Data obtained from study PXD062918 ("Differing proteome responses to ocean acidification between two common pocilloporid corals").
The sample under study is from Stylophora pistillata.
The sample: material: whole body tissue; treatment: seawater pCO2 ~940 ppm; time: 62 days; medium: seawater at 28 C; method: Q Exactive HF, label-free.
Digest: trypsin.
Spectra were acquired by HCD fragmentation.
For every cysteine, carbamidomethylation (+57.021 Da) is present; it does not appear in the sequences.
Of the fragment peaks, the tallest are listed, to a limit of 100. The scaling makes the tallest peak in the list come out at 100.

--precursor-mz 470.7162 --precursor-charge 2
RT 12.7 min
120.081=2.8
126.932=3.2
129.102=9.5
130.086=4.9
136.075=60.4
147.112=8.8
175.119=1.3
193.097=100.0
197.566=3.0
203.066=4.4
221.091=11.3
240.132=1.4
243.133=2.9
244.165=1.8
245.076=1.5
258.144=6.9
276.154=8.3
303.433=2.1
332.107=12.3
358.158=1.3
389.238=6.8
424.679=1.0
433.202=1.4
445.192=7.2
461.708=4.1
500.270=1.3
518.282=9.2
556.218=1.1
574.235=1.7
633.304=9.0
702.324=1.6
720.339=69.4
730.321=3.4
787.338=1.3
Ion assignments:
m/z 147.112: y1+
m/z 276.154: y2+
m/z 389.238: y3+
m/z 518.282: y4+
m/z 633.304: y5+
m/z 720.339: y6+
m/z 221.091: b2+
m/z 129.102: y1-H2O+
m/z 130.086: y1-NH3+
m/z 258.144: y2-H2O+
m/z 500.270: y4-H2O+
m/z 702.324: y6-H2O+
m/z 433.202: y7-H2O++
m/z 193.097: a2+
m/z 461.708: parent-H2O++
m/z 203.066: internal-SD
m/z 243.133: internal-EL
m/z 245.076: internal-DE
m/z 332.107: internal-SDE
m/z 358.158: internal-DEL
m/z 445.192: internal-SDEL
m/z 136.075: imm(Y)
Best candidate: GYSDELEK
Conf.: 99%
Alternatives: nothing close
Modified residues: none
Molecular formula: C40H61N9O17
Monoisotopic mass: 939.4185 Da
Precursor error: -0.7 ppm
Intensity explained: 93%
Species: Stylophora pistillata
Observed mass: 939.418 Da
Order taken from the database: G1-Y2